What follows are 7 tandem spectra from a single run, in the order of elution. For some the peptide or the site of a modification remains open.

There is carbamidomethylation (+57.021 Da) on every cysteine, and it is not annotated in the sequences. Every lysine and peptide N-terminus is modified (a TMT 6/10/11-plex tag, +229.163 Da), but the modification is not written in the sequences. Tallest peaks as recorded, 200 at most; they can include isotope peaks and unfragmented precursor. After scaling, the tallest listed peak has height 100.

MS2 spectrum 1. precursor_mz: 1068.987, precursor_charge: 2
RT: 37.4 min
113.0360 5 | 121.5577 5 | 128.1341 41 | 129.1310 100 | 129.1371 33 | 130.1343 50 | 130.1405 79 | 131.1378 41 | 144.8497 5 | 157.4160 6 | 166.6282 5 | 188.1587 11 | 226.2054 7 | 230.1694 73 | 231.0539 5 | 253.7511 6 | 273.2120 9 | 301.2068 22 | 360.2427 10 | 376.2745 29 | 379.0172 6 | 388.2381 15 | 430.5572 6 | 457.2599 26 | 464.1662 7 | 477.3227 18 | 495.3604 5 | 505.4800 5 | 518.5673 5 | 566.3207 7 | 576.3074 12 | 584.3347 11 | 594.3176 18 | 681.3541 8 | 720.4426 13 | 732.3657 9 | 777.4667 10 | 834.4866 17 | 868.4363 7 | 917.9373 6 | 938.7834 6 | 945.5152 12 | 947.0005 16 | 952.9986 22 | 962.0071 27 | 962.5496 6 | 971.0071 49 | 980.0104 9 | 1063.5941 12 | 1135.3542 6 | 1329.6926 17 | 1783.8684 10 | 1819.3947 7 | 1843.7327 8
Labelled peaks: 128.1341 (reporter ion), 129.1310 (reporter ion), 129.1371 (reporter ion), 130.1343 (reporter ion), 130.1405 (reporter ion), 131.1378 (reporter ion), 230.1694 (cleaved tag), 273.2120 (a1), 301.2068 (b1), 360.2427 (a2), 376.2745 (y1), 388.2381 (b2), 457.2599 (b3-H3PO4), 477.3227 (y2), 594.3176 (b4-H3PO4), 681.3541 (b5-H3PO4), 720.4426 (y5), 777.4667 (y6), 834.4866 (y7), 945.5152 (y8-NH3), 962.5496 (y8), 1063.5941 (y9)
Candidate: ASS[+79.9663]HSS[+79.9663]QTQGGGSVTK
Conf.: likely, 65%
Close rivals: ASSHS[+79.9663]S[+79.9663]QTQGGGSVTK, long shot, 25%; ASS[+79.9663]HS[+79.9663]SQTQGGGSVTK, long shot, 5%
Protein's organism: Homo sapiens

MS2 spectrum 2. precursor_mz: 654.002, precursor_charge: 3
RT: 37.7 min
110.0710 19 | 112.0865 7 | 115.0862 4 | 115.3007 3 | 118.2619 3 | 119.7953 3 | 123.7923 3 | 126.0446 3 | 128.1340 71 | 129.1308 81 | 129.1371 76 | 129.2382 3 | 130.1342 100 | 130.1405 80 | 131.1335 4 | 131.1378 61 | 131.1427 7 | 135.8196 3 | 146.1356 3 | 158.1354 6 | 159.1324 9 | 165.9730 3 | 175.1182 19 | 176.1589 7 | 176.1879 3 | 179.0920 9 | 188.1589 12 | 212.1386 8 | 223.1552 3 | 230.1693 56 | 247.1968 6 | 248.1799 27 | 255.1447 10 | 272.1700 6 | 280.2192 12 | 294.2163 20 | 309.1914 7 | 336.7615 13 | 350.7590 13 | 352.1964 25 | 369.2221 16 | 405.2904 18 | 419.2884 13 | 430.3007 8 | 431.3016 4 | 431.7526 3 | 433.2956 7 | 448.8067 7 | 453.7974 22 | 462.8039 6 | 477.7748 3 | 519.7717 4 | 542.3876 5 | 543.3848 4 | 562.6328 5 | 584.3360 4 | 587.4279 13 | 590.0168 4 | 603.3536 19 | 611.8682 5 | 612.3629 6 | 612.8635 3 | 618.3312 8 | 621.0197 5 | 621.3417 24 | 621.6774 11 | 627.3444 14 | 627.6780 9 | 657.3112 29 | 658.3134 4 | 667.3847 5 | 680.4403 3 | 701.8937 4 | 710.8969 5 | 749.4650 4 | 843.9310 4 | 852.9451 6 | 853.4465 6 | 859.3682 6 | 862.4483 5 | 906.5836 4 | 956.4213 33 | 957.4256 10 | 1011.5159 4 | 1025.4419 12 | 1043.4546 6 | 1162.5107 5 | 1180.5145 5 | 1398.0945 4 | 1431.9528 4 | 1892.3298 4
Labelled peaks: 110.0710 (immonium H), 112.0865 (immonium R-NH3), 128.1340 (reporter ion), 129.1308 (reporter ion), 129.1371 (reporter ion), 130.1342 (reporter ion), 130.1405 (reporter ion), 131.1335 (reporter ion), 131.1378 (reporter ion), 131.1427 (reporter ion), 175.1182 (y1), 230.1693 (cleaved tag), 255.1447 (y2-NH3), 272.1700 (y2), 294.2163 (b1²⁺), 350.7590 (b2²⁺), 352.1964 (y3-NH3), 369.2221 (y3), 419.2884 (b3²⁺), 453.7974 (b4-H3PO4²⁺), 587.4279 (b1), 603.3536 (b7-H3PO4²⁺), 621.3417 (precursor-H3PO4³⁺), 621.6774 (precursor-H3PO4³⁺ iso1), 657.3112 (y5), 658.3134 (y5 iso1), 667.3847 (b8-H3PO4²⁺), 859.3682 (y7), 906.5836 (b4-H3PO4), 956.4213 (y8), 957.4256 (y8 iso1), 1025.4419 (y9-H3PO4), 1162.5107 (y10-H3PO4)
Candidate: KLHS[+79.9663]PSDQCPPR
Conf.: near certain, 99%
Formula: C75[13C]8H137N22[15N]2O26PS
Theoretical neutral mass: 1958.9803 Da
Explained intensity: 72%
Protein's organism: Homo sapiens

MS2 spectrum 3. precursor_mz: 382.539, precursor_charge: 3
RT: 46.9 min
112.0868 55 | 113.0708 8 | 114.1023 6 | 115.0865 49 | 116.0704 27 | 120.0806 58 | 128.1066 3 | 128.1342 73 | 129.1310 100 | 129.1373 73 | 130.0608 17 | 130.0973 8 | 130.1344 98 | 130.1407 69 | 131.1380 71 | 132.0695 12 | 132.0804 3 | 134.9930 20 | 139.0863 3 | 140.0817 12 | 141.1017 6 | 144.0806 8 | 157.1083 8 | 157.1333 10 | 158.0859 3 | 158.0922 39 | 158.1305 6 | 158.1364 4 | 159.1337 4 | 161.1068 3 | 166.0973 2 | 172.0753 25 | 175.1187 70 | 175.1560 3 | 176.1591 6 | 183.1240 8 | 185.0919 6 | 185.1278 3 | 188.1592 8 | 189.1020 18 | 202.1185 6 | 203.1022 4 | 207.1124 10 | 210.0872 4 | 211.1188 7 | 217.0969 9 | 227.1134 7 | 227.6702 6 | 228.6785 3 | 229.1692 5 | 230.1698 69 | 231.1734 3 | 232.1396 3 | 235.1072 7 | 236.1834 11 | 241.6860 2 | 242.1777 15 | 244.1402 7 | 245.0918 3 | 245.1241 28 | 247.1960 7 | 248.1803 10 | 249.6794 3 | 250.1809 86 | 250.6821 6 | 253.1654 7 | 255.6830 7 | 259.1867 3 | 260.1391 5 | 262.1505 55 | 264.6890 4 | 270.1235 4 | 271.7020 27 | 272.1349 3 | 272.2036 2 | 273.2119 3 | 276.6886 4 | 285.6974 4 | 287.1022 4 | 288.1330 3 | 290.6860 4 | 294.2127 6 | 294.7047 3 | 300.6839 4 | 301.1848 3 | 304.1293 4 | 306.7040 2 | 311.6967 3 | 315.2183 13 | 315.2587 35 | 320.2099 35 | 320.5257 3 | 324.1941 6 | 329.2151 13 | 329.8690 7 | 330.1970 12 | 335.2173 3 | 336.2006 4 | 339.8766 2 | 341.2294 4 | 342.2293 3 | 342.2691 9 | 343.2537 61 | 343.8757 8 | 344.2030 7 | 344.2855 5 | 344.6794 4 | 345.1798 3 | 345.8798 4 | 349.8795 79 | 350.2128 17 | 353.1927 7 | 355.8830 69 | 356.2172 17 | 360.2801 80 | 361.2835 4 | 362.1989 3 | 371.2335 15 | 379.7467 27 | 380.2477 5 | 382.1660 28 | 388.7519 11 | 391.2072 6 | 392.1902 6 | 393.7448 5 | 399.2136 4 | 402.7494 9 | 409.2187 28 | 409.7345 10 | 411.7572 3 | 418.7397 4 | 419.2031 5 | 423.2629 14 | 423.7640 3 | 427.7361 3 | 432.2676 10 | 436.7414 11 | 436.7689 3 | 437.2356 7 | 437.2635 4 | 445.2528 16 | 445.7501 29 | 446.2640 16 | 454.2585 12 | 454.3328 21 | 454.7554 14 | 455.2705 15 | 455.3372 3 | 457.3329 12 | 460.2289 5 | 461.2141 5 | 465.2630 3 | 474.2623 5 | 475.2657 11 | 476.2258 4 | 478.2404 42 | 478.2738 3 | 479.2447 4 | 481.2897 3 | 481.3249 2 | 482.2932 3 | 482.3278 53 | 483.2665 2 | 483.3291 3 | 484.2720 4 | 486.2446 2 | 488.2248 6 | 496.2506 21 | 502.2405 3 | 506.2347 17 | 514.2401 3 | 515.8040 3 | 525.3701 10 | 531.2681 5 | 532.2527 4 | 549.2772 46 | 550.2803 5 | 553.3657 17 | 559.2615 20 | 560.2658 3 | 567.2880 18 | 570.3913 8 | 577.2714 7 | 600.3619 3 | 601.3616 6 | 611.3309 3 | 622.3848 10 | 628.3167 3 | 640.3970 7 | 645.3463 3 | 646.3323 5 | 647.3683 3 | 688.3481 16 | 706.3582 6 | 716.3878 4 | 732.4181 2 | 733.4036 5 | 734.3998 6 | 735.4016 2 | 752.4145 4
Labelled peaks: 112.0868 (immonium R-NH3), 120.0806 (immonium F), 128.1342 (reporter ion), 129.1310 (reporter ion), 129.1373 (reporter ion), 130.1344 (reporter ion), 130.1407 (reporter ion), 131.1380 (reporter ion), 157.1083 (y1-H2O), 158.0922 (y1-NH3), 175.1187 (y1), 230.1698 (cleaved tag), 231.1734 (cleaved tag iso1), 244.1402 (y2-H2O), 245.1241 (y2-NH3), 250.1809 (b2²⁺), 250.6821 (b2²⁺ iso1), 262.1505 (y2), 285.6974 (b3²⁺), 315.2587 (a1), 320.2099 (b4-H3PO4²⁺), 343.2537 (b1), 349.8795 (precursor-H3PO4³⁺), 350.2128 (precursor-H3PO4³⁺ iso1), 353.1927 (y6-H3PO4²⁺), 391.2072 (y3-H2O), 392.1902 (y3-NH3), 393.7448 (b5-H3PO4²⁺), 409.2187 (y3), 437.2635 (b6-H3PO4²⁺), 478.2404 (y4-H3PO4), 479.2447 (y4-H3PO4 iso1), 482.3278 (b2-NH3), 483.3291 (b2-NH3 iso1), 486.2446 (b6²⁺), 549.2772 (y5-H3PO4), 550.2803 (y5-H3PO4 iso1), 553.3657 (b3-NH3), 570.3913 (b3)
Candidate: LRAS[+79.9663]FSR
Conf.: near certain, 99%
Formula: C44[13C]4H82N14[15N]O15P
Theoretical neutral mass: 1144.5957 Da
Explained intensity: 51%
Protein's organism: Homo sapiens

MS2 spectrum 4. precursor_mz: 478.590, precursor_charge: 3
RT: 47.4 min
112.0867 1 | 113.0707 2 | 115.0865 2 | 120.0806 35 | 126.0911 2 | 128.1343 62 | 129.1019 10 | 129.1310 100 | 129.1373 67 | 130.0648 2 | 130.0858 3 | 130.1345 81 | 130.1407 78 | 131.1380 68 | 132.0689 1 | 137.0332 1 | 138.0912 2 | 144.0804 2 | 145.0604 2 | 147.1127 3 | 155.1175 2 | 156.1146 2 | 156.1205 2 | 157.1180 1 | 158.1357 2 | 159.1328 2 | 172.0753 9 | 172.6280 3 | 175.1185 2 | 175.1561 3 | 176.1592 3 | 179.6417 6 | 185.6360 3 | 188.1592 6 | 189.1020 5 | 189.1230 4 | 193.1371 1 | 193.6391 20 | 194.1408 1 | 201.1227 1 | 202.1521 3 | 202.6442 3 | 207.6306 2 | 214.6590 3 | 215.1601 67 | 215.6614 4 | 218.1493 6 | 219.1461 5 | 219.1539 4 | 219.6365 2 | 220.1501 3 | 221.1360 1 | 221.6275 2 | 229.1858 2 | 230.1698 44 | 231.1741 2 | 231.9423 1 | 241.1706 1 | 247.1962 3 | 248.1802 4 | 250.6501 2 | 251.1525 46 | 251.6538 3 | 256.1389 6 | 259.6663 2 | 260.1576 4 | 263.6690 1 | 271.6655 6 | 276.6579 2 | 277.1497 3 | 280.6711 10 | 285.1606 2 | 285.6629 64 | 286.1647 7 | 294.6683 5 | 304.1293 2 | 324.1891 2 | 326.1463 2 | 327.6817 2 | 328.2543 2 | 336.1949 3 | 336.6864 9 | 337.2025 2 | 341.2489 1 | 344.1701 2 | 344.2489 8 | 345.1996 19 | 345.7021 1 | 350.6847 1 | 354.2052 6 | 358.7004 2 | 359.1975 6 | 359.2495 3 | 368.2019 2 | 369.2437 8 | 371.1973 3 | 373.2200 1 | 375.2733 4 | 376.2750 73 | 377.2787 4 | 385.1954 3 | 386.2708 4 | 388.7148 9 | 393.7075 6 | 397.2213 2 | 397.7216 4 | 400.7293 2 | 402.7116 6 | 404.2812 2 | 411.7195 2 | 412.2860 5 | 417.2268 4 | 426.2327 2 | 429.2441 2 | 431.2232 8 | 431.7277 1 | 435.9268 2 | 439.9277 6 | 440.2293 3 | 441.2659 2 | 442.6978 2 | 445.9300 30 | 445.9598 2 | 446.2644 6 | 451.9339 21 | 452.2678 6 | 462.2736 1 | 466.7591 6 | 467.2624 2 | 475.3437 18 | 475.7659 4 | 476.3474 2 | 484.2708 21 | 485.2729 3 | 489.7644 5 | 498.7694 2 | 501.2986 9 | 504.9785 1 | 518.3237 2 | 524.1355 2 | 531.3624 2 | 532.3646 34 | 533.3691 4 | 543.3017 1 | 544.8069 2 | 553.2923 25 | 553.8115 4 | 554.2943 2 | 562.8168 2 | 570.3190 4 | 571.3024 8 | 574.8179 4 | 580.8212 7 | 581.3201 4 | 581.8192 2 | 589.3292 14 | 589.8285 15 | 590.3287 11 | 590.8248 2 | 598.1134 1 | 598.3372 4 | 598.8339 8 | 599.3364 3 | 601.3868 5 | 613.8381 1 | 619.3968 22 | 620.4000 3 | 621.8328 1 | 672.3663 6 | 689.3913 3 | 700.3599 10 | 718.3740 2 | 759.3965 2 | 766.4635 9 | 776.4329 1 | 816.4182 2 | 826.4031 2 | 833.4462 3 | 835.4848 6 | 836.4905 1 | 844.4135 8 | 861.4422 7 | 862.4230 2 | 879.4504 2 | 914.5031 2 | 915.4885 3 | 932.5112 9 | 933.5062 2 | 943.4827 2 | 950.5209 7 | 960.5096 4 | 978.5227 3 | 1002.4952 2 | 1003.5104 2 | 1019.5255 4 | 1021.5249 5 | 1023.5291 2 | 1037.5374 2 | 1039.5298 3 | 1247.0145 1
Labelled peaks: 112.0867 (immonium R-NH3), 120.0806 (immonium F), 128.1343 (reporter ion), 129.1310 (reporter ion), 129.1373 (reporter ion), 130.1345 (reporter ion), 130.1407 (reporter ion), 131.1380 (reporter ion), 145.0604 (internal-SG), 193.6391 (b1²⁺), 194.1408 (b1²⁺ iso1), 230.1698 (cleaved tag), 231.1741 (cleaved tag iso1), 251.1525 (b2²⁺), 251.6538 (b2²⁺ iso1), 285.6629 (b3-H3PO4²⁺), 286.1647 (b3-H3PO4²⁺ iso1), 359.1975 (b4-H3PO4²⁺), 359.2495 (y1-NH3), 376.2750 (y1), 377.2787 (y1 iso1), 386.2708 (b1), 402.7116 (b5-H3PO4²⁺), 431.2232 (b6-H3PO4²⁺), 431.7277 (b6-H3PO4²⁺ iso1), 442.6978 (b5-H2O²⁺), 445.9300 (precursor-H3PO4³⁺), 446.2644 (precursor-H3PO4³⁺ iso1), 475.3437 (y2), 476.3474 (y2 iso1), 484.2708 (b2-NH3), 485.2729 (b2-NH3 iso1), 501.2986 (b2), 532.3646 (y3), 533.3691 (y3 iso1), 570.3190 (b3-H3PO4), 601.3868 (y4-H2O), 619.3968 (y4), 620.4000 (y4 iso1), 766.4635 (y5), 835.4848 (y6-H3PO4), 836.4905 (y6-H3PO4 iso1), 861.4422 (b6-H3PO4), 950.5209 (y7-H3PO4), 960.5096 (b7-H3PO4)
Candidate: RDS[+79.9663]FSGVK
Conf.: near certain, 99%
Formula: C54[13C]8H103N14[15N]2O20P
Theoretical neutral mass: 1432.7481 Da
Explained intensity: 60%
Protein's organism: Homo sapiens

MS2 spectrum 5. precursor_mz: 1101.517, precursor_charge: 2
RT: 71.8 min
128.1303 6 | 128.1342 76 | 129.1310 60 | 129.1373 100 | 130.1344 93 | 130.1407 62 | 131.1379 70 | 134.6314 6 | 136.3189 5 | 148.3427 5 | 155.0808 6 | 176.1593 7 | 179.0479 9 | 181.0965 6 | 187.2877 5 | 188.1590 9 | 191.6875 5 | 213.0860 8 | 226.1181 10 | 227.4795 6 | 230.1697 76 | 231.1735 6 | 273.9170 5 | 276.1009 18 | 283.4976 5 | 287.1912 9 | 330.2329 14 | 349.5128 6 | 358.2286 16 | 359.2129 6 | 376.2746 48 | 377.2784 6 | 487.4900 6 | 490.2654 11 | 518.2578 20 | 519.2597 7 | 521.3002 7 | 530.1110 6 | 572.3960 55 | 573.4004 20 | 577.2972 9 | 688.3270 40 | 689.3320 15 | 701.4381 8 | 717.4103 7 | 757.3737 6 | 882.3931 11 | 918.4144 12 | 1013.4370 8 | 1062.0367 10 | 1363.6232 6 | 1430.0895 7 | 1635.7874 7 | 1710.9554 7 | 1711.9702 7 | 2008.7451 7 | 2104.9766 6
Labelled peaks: 128.1303 (reporter ion), 128.1342 (reporter ion), 129.1310 (reporter ion), 129.1373 (reporter ion), 130.1344 (reporter ion), 130.1407 (reporter ion), 131.1379 (reporter ion), 213.0860 (internal-PD), 226.1181 (internal-PQ), 230.1697 (cleaved tag), 231.1735 (cleaved tag iso1), 287.1912 (b1), 330.2329 (a2), 358.2286 (b2), 376.2746 (y1), 377.2784 (y1 iso1), 490.2654 (a3), 518.2578 (b3), 519.2597 (b3 iso1), 572.3960 (y3), 573.4004 (y3 iso1), 688.3270 (b5-H3PO4), 689.3320 (b5-H3PO4 iso1), 701.4381 (y4)
Candidate: GACST[+79.9663]PDMPQFEPVK
Conf.: likely, 70%
Close rivals: GACS[+79.9663]TPDMPQFEPVK, long shot, 20%
Protein's organism: Homo sapiens

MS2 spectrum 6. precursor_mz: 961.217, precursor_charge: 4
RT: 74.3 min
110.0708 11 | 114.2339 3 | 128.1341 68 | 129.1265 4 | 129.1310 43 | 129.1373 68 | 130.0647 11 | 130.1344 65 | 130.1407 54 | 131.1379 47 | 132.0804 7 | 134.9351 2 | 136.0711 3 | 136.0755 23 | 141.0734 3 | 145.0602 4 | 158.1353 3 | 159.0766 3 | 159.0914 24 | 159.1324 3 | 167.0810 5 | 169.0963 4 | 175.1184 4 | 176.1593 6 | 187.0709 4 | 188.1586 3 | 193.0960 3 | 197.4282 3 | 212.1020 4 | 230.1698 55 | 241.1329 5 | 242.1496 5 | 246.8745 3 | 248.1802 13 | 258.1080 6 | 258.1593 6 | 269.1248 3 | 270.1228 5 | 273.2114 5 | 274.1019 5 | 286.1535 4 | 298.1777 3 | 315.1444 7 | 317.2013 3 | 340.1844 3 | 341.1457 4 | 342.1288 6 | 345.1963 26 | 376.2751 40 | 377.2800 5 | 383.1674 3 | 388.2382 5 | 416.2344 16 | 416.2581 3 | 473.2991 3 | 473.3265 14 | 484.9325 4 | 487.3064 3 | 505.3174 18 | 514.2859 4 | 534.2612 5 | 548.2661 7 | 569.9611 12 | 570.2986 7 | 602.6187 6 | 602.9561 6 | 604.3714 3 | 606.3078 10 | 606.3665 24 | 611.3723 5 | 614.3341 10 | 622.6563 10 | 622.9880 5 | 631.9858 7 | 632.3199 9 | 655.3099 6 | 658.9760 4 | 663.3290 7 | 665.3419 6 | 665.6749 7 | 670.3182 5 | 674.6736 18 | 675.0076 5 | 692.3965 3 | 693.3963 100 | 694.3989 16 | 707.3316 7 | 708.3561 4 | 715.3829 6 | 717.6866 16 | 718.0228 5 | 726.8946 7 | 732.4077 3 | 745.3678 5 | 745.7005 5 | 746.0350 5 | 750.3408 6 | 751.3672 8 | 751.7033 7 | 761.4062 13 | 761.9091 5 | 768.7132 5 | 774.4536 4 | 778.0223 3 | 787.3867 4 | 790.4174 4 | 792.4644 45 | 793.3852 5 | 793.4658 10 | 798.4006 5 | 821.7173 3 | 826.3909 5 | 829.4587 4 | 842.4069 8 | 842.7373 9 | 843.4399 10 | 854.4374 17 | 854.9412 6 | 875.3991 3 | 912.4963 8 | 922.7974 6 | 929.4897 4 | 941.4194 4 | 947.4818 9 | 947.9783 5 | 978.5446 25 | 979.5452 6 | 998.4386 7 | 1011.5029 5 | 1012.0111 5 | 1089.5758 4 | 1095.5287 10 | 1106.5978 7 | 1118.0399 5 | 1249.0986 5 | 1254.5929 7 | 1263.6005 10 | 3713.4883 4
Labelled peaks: 110.0708 (immonium H), 128.1341 (reporter ion), 129.1265 (reporter ion), 129.1310 (reporter ion), 129.1373 (reporter ion), 130.1344 (reporter ion), 130.1407 (reporter ion), 131.1379 (reporter ion), 145.0602 (internal-SG), 159.0766 (internal-GE-CO), 159.0914 (immonium W), 169.0963 (internal-AP), 187.0709 (internal-GE), 230.1698 (cleaved tag), 242.1496 (internal-IQ), 258.1080 (internal-QE), 258.1593 (internal-WV-CO), 274.1019 (internal-SGE), 286.1535 (internal-WV), 315.1444 (internal-WQ), 317.2013 (a1), 345.1963 (b1), 376.2751 (y1), 377.2800 (y1 iso1), 388.2382 (a2), 416.2344 (b2), 484.9325 (b9³⁺), 487.3064 (y2-H2O), 505.3174 (y2), 548.2661 (b8²⁺), 602.6187 (b12³⁺), 602.9561 (b12³⁺ iso1), 606.3665 (y3), 614.3341 (b4), 693.3963 (y4), 694.3989 (y4 iso1), 707.3316 (b14³⁺), 715.3829 (b5), 726.8946 (b9²⁺), 750.3408 (b15³⁺), 761.4062 (b10-H3PO4²⁺), 761.9091 (b10-H3PO4²⁺ iso1), 774.4536 (y5-H2O), 792.4644 (y5), 793.4658 (y5 iso1), 843.4399 (b6), 854.4374 (b12-H3PO4²⁺), 854.9412 (b12-H3PO4²⁺ iso1), 947.4818 (b13-H3PO4²⁺), 947.9783 (b13-H3PO4²⁺ iso1), 978.5446 (y6), 979.5452 (y6 iso1), 1011.5029 (b14-H3PO4²⁺), 1012.0111 (b14-H3PO4²⁺ iso1), 1089.5758 (y7-NH3), 1095.5287 (b8), 1106.5978 (y7)
Candidate: DAPTTQHDKS[+79.9663]GEWQETSGEIQWVSTEK
Conf.: near certain, 99%
Formula: C155[13C]12H257N39[15N]3O59P
Theoretical neutral mass: 3840.8452 Da
Explained intensity: 68%
Protein's organism: Homo sapiens

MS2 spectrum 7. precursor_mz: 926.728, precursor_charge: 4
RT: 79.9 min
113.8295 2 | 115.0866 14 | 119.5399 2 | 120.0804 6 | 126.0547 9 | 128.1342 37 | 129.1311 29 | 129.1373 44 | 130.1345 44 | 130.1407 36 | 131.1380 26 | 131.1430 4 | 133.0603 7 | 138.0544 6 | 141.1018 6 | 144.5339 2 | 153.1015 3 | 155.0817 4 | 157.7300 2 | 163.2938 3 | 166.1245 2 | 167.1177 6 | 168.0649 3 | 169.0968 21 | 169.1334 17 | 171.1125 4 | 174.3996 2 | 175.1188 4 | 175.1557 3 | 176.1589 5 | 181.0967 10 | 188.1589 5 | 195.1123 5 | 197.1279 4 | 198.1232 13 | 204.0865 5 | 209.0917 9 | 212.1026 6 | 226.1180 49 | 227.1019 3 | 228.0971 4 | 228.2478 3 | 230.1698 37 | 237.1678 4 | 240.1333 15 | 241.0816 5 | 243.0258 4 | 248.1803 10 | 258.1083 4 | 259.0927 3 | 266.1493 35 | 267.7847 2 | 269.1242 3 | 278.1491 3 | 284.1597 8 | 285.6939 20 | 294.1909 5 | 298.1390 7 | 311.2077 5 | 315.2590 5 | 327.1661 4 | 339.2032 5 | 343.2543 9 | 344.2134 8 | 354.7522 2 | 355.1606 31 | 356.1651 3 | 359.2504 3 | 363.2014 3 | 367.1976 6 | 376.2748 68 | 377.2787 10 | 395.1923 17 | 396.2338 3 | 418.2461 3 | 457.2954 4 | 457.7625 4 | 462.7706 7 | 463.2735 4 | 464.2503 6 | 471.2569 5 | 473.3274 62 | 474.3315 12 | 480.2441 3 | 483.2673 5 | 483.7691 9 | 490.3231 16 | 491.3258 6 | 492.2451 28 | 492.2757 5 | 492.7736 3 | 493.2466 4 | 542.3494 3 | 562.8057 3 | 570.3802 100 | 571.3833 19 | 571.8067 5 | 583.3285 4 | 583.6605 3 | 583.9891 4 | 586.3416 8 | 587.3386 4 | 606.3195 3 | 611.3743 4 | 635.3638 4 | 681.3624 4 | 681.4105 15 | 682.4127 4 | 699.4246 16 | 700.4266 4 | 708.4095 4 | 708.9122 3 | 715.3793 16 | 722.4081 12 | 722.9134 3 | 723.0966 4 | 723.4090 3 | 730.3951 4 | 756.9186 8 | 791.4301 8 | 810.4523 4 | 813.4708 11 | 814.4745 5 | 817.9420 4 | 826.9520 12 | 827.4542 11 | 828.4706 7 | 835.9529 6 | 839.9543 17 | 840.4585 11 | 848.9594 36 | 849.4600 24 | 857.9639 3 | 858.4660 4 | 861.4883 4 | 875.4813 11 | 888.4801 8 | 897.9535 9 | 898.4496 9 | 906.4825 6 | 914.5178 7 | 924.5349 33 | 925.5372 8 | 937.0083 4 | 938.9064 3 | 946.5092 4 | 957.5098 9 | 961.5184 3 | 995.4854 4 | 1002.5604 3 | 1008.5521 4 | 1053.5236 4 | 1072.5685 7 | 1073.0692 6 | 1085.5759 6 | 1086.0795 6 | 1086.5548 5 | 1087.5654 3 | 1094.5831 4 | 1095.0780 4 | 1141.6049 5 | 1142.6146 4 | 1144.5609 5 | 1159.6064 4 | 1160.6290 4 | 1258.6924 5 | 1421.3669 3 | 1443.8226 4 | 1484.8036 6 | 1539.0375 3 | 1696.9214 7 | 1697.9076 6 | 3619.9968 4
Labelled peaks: 128.1342 (reporter ion), 129.1311 (reporter ion), 129.1373 (reporter ion), 130.1345 (reporter ion), 130.1407 (reporter ion), 131.1380 (reporter ion), 131.1430 (reporter ion), 230.1698 (cleaved tag), 237.1678 (y2²⁺), 266.1493 (internal-PPA), 284.1597 (internal-PVS), 285.6939 (y3²⁺), 298.1390 (internal-PAE), 339.2032 (internal-LPQ), 344.2134 (b1), 355.1606 (internal-PQE), 356.1651 (internal-PQE iso1), 359.2504 (y1-NH3), 363.2014 (internal-PPPA), 376.2748 (y1), 377.2787 (y1 iso1), 395.1923 (internal-PPAE), 457.2954 (b2), 462.7706 (y6²⁺), 463.2735 (y6²⁺ iso1), 473.3274 (y2), 474.3315 (y2 iso1), 492.2451 (internal-PPPAE), 493.2466 (internal-PPPAE iso1), 570.3802 (y3), 571.3833 (y3 iso1), 586.3416 (b3), 681.4105 (y4-H2O), 682.4127 (y4-H2O iso1), 699.4246 (y4), 700.4266 (y4 iso1), 715.3793 (b4), 722.4081 (b8²⁺), 722.9134 (b8²⁺ iso1), 723.4090 (b8²⁺ iso2), 756.9186 (b9-H3PO4²⁺), 810.4523 (b5-H2O), 828.4706 (b5), 897.9535 (b11-H3PO4²⁺), 898.4496 (b11-H3PO4²⁺ iso1), 924.5349 (y6), 925.5372 (y6 iso1), 957.5098 (b6), 1086.5548 (b7), 1087.5654 (b7 iso1), 1443.8226 (b8)
Candidate: NLEELEEKS[+79.9663]TT[+79.9663]PPPAEPVSLPQEPPK
Conf.: toss-up, 60%
Close rivals: NLEELEEKS[+79.9663]T[+79.9663]TPPPAEPVSLPQEPPK, long shot, 15%; NLEELEEKS[+79.9663]TTPPPAEPVS[+79.9663]LPQEPPK, long shot, 10%; NLEELEEKST[+79.9663]T[+79.9663]PPPAEPVSLPQEPPK, long shot, 5%
Protein's organism: Homo sapiens

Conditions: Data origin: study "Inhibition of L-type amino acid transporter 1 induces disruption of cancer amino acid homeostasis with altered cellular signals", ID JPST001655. Organism(s): Homo sapiens. The sample: material: biliary tract cancer cells; strain: KKU-213; time: 30 min; extract: Fe(III)-IMAC phosphopeptide enrichment. Proteins were digested with trypsin. Note that the instrument was Q Exactive.